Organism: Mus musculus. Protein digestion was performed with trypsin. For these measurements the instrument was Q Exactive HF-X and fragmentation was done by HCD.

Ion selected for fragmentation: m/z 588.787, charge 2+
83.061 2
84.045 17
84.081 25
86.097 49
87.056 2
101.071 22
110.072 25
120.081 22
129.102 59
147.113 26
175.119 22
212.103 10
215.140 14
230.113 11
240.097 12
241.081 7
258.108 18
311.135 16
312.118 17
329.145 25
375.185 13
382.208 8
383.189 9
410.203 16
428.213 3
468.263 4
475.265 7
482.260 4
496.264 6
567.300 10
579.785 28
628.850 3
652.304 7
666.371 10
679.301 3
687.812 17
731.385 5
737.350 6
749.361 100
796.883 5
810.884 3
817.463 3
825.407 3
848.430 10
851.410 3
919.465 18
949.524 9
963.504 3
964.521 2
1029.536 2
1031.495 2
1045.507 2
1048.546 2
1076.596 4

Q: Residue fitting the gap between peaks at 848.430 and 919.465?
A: The difference is 71.035, which corresponds to alanine (A), residue mass 71.037.

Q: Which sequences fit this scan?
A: QEAVPSCTVSR
Match confidence: 99%

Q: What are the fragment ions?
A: {"749.361": "y7", "579.785": "p-18(2+)", "329.145": "b3", "101.071": "a1", "175.119": "y1", "919.465": "y9", "258.108": "b2", "84.045": "imm. E-18", "312.118": "b3-17", "410.203": "b4-18", "311.135": "b3-18", "375.185": "y7(2+)", "240.097": "b2-18", "230.113": "a2", "848.430": "y8", "241.081": "b2-17", "652.304": "y6", "428.213": "b4"}

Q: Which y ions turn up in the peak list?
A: y1, y6, y7, y8 and y9.

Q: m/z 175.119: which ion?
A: The signal at m/z 175.119 is annotated y1: the last residue (R), charge 1+.

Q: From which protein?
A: Krueppel-like factor 4 (Klf4, Q60793), residues 276 to 286.